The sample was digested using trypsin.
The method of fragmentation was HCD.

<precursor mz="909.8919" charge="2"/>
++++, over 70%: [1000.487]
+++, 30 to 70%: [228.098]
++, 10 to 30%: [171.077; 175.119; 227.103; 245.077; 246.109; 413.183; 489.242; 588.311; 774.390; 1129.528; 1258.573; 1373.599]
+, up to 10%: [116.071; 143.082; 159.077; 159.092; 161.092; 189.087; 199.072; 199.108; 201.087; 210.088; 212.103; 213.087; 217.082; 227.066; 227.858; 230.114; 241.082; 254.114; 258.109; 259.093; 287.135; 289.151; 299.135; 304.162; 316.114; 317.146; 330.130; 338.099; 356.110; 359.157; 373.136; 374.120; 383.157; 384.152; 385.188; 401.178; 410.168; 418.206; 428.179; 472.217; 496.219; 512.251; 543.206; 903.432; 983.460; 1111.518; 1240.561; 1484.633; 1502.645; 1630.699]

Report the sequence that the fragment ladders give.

The neutral mass of the precursor (m/z 909.8919, 2+) is 1817.769 Da.

We read the y series from the C-terminus, starting from water plus a proton (19.018):
y1 175.119: +156.101 = R
y2 304.162: +129.043 = E
y3 418.206: +114.044 = N
y4 489.242: +71.036 = A
y5 588.311: +99.069 = V
y6 774.390: +186.079 = W
y7 903.432: +129.042 = E
y8 1000.487: +97.055 = P
y9 1129.528: +129.041 = E
y10 1258.573: +129.045 = E
y11 1373.599: +115.026 = D
y12 1502.645: +129.046 = E
y 1630.699: +128.054 = a mass that would fit Q, or A + G
Taking the last y ion from MH+ leaves 188.08 = a mass that would fit G + M, or S + T

We read the b series from the N-terminus, starting from a proton (1.007):
b2 189.087: +188.080 = a mass that would fit G + M, or S + T
b3 246.109: +57.022 = G
b4 317.146: +71.037 = A

Partial sequence: {188.080}GAEDEEPEWVANER.

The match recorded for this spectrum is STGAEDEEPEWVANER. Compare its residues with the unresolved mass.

- ST: calculated 188.080, observed 188.080
The peptide's calculated mass is 1817.770 Da.

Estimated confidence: almost certain
Fragment matches: y1 +R (175.12); y2 +E (304.16); y3 +N (418.21); y4 +A (489.24); y5 +V (588.31); y6 +W (774.39); y7 +E (903.43); y8 +P (1000.49); y9 +E (1129.53); y10 +E (1258.57); y11 +D (1373.60); y12 +E (1502.65); y14 +GA (1630.70); b2 +ST (189.09); b3 +G (246.11); b4 +A (317.15); y2-NH3 (287.14); y3-NH3 (401.18); y4-NH3 (472.22); y8-NH3 (983.46); y9-H2O (1111.52); y10-H2O (1240.56); y12-H2O (1484.63); b2-H2O (171.08); b3-H2O (228.10); b4-H2O (299.14); b5-H2O (428.18); b6-H2O (543.21); a2 (161.09); a4 (289.15); TG internal (159.08); EP-CO internal (199.11); AE internal (201.09); TGA-H2O internal (212.10); ED-CO internal (217.08); ED-H2O internal (227.07); EP internal (227.10); TGA internal (230.11); EE-H2O internal (241.08); ED internal (245.08); GAE internal (258.11); EE internal (259.09); AED internal (316.11); EDE-H2O internal (356.11); TGAE internal (359.16); GAED internal (373.14); EDE internal (374.12); PEW internal (413.18); PEWV internal (512.25); imm(W) (159.09)